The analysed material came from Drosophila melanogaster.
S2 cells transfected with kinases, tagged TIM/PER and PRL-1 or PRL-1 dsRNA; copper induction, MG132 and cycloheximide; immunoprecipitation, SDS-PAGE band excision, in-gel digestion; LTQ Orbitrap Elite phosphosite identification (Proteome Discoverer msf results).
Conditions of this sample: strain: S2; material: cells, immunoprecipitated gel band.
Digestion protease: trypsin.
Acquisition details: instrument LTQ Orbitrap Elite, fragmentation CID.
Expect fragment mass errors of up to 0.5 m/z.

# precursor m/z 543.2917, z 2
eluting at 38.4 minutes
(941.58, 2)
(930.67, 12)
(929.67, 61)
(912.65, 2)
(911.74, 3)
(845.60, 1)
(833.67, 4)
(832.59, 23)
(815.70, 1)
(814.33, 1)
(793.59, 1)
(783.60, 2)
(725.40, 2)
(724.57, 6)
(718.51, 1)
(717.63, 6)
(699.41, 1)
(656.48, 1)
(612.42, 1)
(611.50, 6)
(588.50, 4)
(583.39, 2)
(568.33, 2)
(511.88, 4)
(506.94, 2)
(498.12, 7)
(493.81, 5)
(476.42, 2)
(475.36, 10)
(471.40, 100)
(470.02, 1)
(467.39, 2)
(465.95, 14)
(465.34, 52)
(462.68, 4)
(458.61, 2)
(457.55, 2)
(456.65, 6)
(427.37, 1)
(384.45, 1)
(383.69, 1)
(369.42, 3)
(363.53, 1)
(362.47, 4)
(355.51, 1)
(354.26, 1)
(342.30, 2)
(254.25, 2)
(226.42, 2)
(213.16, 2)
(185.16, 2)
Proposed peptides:
1) [Carbamidomethyl]-VPDEILSQK (85%)
Modified residues: carbamidomethylation on the N-terminus | Molecular formula: C47H80N12O17 | Theoretical neutral mass: 1084.5764 Da | Mass error: -7.0 ppm | Intensity explained: 53% | Cleavages seen: 6 of 8 | Protein: Period circadian protein (per, P07663) | Location: 379-387 | Order not fixed by the main ion series: S7-K9
Assignments:
929.67 → y8
465.34 → y8^2
832.59 → y7
930.67 → y8 iso1
475.36 → y4
724.57 → b6
611.50 → b5
717.63 → y6
833.67 → y7 iso1
588.50 → y5
362.47 → y3
369.42 → b3
725.40 → b6 iso1
583.39 → a5
226.42 → a2
476.42 → y4 iso1
254.25 → b2
718.51 → y6 iso1
612.42 → b5 iso1